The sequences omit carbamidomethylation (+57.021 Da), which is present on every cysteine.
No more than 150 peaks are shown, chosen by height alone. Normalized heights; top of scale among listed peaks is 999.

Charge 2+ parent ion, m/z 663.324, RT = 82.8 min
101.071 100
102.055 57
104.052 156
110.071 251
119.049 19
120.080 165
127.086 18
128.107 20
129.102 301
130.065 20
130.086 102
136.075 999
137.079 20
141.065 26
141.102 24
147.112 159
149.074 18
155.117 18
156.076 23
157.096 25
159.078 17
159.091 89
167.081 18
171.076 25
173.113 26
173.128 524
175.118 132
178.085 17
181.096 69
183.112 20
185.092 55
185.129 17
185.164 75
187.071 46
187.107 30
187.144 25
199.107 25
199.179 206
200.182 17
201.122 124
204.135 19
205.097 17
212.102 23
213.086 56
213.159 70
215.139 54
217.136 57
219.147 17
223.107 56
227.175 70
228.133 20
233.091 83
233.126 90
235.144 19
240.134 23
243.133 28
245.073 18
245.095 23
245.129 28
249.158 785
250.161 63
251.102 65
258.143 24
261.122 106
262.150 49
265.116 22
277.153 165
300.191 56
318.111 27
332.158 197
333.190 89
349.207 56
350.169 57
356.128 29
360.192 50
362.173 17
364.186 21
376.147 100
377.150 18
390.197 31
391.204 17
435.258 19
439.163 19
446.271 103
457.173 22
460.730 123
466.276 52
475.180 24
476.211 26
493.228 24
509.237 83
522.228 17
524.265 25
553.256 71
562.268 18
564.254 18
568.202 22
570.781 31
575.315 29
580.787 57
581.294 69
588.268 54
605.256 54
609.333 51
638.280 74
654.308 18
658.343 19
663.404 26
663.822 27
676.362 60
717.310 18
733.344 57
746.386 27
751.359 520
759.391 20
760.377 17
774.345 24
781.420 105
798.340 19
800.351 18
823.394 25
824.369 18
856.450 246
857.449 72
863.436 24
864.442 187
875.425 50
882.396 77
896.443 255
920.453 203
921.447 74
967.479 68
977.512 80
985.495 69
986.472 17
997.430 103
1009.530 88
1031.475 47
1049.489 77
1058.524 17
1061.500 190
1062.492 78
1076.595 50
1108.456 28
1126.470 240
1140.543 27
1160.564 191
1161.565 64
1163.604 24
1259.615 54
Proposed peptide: YIEPM[Oxidation]TELWK 0.99
PTMs: oxidation on M5
Molecular formula: C62H92N12O18S
Theoretical neutral mass: 1324.6373 Da
Explained intensity: 35%
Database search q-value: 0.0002
Species: Mytilus edulis
Observed mass: 1324.633 Da
Stretches of unproven order: Y1-I2
Marked peaks: Imm-E 102.055 | Imm-M 104.052 | y1-18 129.102 | y1-17 130.086 | Imm-Y 136.075 | Imm-Y 13C 137.079 | y1 147.112 | Imm-W 159.091 | a2 249.158 | a2 13C 250.161 | b2 277.153 | y2 333.190 | y3 446.271 | y7(2+) 460.730 | int. EPM[Oxidation]T 475.180 | y4 575.315 | int. PM[Oxidation]TEL 588.268 | y5 676.362 | int. PM[Oxidation]TELW 774.345 | y6 823.394 | y7-64 856.450 | y7-64 13C 857.449 | y7 920.453 | y8-64 985.495 | y8-18 1031.475 | y8 1049.489

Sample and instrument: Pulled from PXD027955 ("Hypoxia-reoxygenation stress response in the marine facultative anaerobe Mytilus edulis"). The specimen is from Mytilus edulis. Sample details: material: digestive gland mitochondria; extract: phosphoprotein enrichment; treatment: hypoxia-reoxygenation (10 min anoxia, 15 min reoxygenation). Digestion: trypsin. Which instrument? Q Exactive.